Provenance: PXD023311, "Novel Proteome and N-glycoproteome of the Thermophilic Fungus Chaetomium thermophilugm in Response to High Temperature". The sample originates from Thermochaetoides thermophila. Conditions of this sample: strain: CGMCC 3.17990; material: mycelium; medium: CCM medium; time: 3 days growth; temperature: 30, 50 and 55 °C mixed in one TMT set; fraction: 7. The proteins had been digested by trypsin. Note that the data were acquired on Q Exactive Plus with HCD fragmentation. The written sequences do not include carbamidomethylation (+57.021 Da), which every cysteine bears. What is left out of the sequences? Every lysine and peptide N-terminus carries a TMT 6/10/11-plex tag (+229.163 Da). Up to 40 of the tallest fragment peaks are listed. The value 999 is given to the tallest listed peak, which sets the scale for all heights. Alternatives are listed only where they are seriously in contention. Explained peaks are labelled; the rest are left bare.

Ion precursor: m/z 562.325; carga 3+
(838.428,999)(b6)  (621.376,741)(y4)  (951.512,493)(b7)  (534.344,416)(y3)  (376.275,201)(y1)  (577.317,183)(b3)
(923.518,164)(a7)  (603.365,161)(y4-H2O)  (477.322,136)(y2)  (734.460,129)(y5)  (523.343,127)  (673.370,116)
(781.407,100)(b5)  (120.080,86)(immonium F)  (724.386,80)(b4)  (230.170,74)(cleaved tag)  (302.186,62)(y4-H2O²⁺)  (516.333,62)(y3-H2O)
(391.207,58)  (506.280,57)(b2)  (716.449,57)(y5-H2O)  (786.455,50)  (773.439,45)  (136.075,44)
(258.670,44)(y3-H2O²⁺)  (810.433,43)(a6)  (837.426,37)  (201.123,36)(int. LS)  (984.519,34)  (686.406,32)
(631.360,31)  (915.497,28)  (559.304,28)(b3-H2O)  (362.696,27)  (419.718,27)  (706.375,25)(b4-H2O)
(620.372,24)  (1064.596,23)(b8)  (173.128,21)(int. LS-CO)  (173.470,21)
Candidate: FEAFGGLLSGTK [confident]
Modified residues: only the fixed ones | Backbone bonds with an ion: 10 of 11 | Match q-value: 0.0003 | From protein: Trehalase (CTHT_0062430, G0SE50) | Species: Chaetomium thermophilum | Measured neutral mass: 1683.953 Da | Order taken from the database: F1-E2